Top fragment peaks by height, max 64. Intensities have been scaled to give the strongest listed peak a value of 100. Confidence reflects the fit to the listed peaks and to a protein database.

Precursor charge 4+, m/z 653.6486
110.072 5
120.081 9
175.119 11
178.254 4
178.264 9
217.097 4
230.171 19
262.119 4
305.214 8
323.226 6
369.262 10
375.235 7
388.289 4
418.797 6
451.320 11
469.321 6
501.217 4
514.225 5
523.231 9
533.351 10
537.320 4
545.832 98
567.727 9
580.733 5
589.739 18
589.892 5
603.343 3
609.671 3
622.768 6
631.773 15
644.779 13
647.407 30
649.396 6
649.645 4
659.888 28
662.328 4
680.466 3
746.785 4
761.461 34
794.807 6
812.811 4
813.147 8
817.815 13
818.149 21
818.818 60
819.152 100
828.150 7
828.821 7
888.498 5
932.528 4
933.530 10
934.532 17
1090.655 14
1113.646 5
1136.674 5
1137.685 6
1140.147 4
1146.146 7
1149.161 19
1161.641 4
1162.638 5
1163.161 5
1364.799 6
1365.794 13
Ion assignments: y1+ at 175.119, tag ion at 305.214, b1++ at 369.262, y3+ at 375.235, b2++ at 418.797, b3++ at 469.321, b4++ at 533.351, y7-NH3++ at 537.320, y7++ at 545.832, b5++ at 589.892, y8++ at 603.343, b6++ at 647.407, precursor-NH3++++ at 649.396, precursor-NH3++++ isotope at 649.645, y9++ at 659.888, b8++ at 761.461, y13++ at 888.498, y7+ at 1090.655
Match: [+304.2071]-K[+304.2071]VTQLDLDGPK[+304.2071]ELSR
Certainty: 0.99
Not ruled out: none
Chemical formula: C97[13C]21H202N24[15N]6O34 | Monoisotopic mass: 2610.5526 Da | Mass error: +4.8 ppm | Matched intensity: 36% | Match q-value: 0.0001 | Protein: 28 kDa heat- and acid-stable phosphoprotein (Pdap1, Q3UHX2) | Position in protein: 95-109 | Organism: Mus musculus | Measured neutral mass: 2610.565 Da

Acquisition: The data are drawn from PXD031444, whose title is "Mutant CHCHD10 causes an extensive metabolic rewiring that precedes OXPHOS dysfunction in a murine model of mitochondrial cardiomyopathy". The sample material stems from Mus musculus. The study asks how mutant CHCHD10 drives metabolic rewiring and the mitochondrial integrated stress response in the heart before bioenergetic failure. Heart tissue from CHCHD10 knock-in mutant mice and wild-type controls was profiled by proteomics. The peptides come from proteins digested with trypsin. Spectra from Orbitrap Fusion Lumos, fragmentation method HCD.